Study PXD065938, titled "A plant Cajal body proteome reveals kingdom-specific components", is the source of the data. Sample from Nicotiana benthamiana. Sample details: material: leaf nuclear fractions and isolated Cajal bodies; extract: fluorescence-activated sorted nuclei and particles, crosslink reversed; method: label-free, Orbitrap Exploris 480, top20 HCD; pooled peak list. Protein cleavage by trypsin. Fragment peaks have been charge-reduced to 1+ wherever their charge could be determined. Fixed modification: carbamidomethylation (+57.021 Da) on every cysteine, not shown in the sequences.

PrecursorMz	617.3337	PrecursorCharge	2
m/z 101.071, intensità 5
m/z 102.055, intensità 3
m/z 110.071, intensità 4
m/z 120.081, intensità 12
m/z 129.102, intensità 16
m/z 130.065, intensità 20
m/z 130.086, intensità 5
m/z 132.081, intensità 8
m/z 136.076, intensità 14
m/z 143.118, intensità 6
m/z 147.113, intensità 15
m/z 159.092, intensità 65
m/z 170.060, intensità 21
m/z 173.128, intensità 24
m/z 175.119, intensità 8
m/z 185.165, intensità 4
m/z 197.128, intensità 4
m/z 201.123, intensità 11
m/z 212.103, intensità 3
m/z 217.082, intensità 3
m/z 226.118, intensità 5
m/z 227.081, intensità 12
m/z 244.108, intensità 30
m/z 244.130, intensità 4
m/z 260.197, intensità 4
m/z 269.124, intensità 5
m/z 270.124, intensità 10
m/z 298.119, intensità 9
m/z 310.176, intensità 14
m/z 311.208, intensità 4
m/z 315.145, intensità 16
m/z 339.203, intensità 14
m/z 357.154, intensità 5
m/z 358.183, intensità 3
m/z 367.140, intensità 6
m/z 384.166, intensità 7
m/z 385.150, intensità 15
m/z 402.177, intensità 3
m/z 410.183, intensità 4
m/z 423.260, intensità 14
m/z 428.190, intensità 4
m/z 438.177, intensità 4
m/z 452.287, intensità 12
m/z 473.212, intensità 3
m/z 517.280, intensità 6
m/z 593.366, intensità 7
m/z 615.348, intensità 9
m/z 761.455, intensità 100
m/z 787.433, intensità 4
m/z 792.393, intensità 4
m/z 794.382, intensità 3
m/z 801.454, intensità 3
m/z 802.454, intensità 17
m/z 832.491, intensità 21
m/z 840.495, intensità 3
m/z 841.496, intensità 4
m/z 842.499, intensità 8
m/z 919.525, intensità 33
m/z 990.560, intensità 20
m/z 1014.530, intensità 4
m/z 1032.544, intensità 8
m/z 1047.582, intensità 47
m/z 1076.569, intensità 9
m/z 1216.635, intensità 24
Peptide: WGASAPAGIIYK
P(correct): 0.99
Lower-ranked matches: none
Modifications: none; Molecular formula: C59H88N14O15; Theoretical neutral mass: 1232.6554 Da; Mass error: -2.0 ppm; Intensity explained: 59%; Bonds covered: 9 of 11
Identified fragments:
m/z 129.102: y1-H2O+
m/z 130.086: y1-NH3+
m/z 136.076: imm. Y
m/z 147.113: y1+
m/z 159.092: imm. W
m/z 226.118: int(PAG)
m/z 244.108: b2+
m/z 310.176: y2+
m/z 315.145: b3+
m/z 339.203: int(PAGI)
m/z 384.166: b4-H2O+
m/z 402.177: b4+
m/z 423.260: y3+
m/z 452.287: int(PAGII)
m/z 473.212: b5+
m/z 593.366: y5+
m/z 615.348: int(PAGIIY)
m/z 761.455: y7+
m/z 832.491: y8+
m/z 919.525: y9+
m/z 990.560: y10+
m/z 1047.582: y11+